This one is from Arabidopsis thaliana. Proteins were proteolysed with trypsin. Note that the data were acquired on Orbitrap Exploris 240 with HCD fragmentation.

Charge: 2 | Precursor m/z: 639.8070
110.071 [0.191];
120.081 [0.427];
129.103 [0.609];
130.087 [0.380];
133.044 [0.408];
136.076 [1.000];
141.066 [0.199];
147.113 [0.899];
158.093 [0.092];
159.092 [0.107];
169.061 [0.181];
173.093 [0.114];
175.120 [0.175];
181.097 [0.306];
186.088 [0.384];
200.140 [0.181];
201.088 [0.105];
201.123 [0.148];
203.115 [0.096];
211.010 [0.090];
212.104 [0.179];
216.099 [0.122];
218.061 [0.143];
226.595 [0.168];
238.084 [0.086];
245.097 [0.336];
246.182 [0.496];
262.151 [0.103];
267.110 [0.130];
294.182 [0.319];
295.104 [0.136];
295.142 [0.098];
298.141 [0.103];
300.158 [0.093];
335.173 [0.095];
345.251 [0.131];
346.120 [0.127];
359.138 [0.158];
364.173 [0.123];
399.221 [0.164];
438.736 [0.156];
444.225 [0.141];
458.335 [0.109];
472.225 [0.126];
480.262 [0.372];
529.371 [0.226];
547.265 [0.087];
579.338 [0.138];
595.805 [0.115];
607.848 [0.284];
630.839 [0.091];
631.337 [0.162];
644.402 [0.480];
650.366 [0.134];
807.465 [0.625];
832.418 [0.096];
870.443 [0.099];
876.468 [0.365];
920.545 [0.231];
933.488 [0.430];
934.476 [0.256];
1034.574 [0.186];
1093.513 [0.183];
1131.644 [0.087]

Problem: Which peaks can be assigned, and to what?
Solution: 147.113 y(1)+, 294.182 y(2)+, 480.262 y(3)+, 579.338 y(4)+, 650.366 y(5)+, 876.468 y(7)+, 438.736 y(7)++, 933.488 y(8)+, 1093.513 y(9)+, 547.265 y(9)++, 186.088 b(2)+, 346.120 b(3)+, 129.103 y(1)-H2O+, 130.087 y(1)-NH3+, 169.061 b(2)-NH3+, 158.093 a(2)+, 298.141 int(PEA), 300.158 int(EAV), 120.081 Imm-F, 133.044 Imm-C(cam), 159.092 Imm-W

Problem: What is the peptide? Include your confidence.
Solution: ANC[+57.0215]GPEAVWFK
Probability: 0.99
Could also be: n/a

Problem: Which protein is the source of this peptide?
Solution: Chlorophyll a-b binding protein CP26, chloroplastic (LHCB5, Q9XF89), residues 139 to 149 (shared; other genes: 2).

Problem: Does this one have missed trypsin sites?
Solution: No.